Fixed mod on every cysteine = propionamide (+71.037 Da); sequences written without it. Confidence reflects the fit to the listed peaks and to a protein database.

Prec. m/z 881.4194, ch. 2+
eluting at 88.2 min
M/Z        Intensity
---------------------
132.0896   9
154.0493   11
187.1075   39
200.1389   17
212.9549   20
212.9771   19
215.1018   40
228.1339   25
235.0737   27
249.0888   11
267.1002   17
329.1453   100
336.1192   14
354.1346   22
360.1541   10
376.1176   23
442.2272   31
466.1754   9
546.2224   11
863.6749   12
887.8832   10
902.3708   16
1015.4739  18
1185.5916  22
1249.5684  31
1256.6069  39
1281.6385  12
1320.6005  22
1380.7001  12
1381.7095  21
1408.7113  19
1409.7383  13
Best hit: DVNLASFIEQVAVSM[Oxidation]T plus a sodium ion in place of a proton (+21.982 Da), site not determined
Confidence in the match: tentative, 40%
Identified fragments: a2+ at 187.1075, int(NL-CO) at 200.1389, b2+ at 215.1018, int(NL) at 228.1339, int(SM[Oxidation]) at 235.0737, y2-H2O+ at 249.0888, y2+ at 267.1002, b3+ at 329.1453, y3-H2O+ at 336.1192, y3+ at 354.1346, b4+ at 442.2272, y9+ at 1015.4739, y11+ at 1249.5684, y12-CH4SO+ at 1256.6069, y12+ at 1320.6005, b13+ at 1408.7113

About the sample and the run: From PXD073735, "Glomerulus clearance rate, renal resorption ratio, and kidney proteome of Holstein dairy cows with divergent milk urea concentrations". Organism: Bos taurus. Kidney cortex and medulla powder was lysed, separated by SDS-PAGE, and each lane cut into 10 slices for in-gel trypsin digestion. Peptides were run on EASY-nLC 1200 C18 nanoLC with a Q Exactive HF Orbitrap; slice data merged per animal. Recorded for this sample: strain: German Holstein; material: kidney cortex and medulla; medium: total mixed ration, 15% crude protein. The peptides come from proteins digested with trypsin. Analysis was carried out on Q Exactive HF.